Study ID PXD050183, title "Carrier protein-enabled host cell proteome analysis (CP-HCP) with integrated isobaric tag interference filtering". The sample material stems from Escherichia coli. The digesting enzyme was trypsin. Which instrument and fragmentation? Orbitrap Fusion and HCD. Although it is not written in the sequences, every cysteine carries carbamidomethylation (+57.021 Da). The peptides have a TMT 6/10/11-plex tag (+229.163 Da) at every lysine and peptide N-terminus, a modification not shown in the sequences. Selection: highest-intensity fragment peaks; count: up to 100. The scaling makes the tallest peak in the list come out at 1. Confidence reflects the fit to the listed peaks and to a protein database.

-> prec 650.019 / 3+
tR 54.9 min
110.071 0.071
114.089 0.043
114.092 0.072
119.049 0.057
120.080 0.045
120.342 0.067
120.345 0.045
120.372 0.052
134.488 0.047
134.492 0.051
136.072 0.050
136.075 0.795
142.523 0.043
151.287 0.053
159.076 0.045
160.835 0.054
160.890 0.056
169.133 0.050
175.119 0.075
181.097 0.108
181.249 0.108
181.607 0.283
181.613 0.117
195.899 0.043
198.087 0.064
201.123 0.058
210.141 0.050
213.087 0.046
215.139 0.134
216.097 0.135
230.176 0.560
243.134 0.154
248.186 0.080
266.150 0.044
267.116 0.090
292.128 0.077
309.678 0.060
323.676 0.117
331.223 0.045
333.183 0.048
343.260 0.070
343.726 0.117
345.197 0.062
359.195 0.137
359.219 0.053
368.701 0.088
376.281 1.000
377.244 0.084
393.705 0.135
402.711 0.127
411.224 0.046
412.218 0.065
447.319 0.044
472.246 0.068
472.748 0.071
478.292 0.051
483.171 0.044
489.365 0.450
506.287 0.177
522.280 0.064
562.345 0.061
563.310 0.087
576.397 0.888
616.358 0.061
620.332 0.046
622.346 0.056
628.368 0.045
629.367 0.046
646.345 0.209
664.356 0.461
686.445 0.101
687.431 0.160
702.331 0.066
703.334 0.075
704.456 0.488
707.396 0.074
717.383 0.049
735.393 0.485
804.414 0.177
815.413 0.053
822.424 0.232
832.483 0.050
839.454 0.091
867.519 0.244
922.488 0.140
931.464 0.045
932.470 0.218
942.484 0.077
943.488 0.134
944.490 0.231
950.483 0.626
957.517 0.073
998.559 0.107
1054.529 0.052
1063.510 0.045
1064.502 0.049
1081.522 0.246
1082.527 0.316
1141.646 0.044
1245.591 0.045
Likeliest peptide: FEGTASQMYQSLK
Match probability: 99%
Next best: nothing close
Elemental formula: C81[13C]8H140N18[15N]2O26S | Monoisotopic mass: 1947.0177 Da | Intensity explained: 59% | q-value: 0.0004 | Species: Escherichia coli
Interpreted peaks: imm. F 120.080 | imm. Y 136.075 | internal GT 159.076 | internal SL 201.123 | y4-H2O++ 343.726 | y1 376.281 | b1 377.244 | a2 478.292 | y2 489.365 | b2 506.287 | b3 563.310 | y3 576.397 | b4-H2O 646.345 | b4 664.356 | y4-H2O 686.445 | y4-NH3 687.431 | y4 704.456 | a5 707.396 | b5-H2O 717.383 | b5 735.393 | b6-H2O 804.414 | b6 822.424 | y5 867.519 | a7 922.488 | b7-H2O 932.470 | b7 950.483 | y6 998.559 | b8-H2O 1063.510 | b8-NH3 1064.502 | b8 1081.522 | b8 isotope 1082.527